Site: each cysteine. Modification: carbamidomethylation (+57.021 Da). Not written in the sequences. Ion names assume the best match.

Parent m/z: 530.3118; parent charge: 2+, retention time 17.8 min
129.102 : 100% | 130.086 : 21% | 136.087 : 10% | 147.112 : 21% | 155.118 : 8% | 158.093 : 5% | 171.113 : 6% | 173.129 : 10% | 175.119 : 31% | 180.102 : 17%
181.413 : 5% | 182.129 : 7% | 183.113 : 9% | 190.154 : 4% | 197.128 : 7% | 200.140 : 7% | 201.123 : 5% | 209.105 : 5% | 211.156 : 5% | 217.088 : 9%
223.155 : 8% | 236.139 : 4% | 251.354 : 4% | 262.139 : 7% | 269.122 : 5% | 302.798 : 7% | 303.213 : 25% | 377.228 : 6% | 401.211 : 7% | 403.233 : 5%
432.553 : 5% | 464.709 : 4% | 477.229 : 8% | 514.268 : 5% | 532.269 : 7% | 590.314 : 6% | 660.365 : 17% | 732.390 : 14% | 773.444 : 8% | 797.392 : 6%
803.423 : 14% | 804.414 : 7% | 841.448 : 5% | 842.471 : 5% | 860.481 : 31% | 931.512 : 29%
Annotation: 129.102 [y1-H2O], 130.086 [y1-NH3], 147.112 [y1], 182.129 [b2-H2O], 183.113 [b2-NH3], 200.140 [b2], 303.213 [y2], 401.211 [y3-NH3], 660.365 [y5], 773.444 [y6], 842.471 [y7-H2O], 860.481 [y7], 931.512 [y8]
Best candidate: KASIEIDRK
Conf.: very high
Mods: none
Molecular formula: C45H82N14O15
Calculated mass: 1058.6084 Da
Precursor error: +0.6 ppm
Explained intensity: 53%
Bonds covered: 6 of 8
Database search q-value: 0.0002
Source protein: Large ribosomal subunit protein bL20 (rplT, B4ETK9)
Precursor neutral mass: 1058.609 Da
Residues the ladder does not order: E5-D7

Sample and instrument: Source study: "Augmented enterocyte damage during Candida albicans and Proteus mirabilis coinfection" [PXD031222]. Species in the dataset: Candida albicans and Proteus mirabilis HI4320. Sample conditions: strain: HI4320; medium: KBM cell culture medium; treatment: none (unconditioned medium); time: 5 h. Enzyme: trypsin. Which instrument? Q Exactive HF.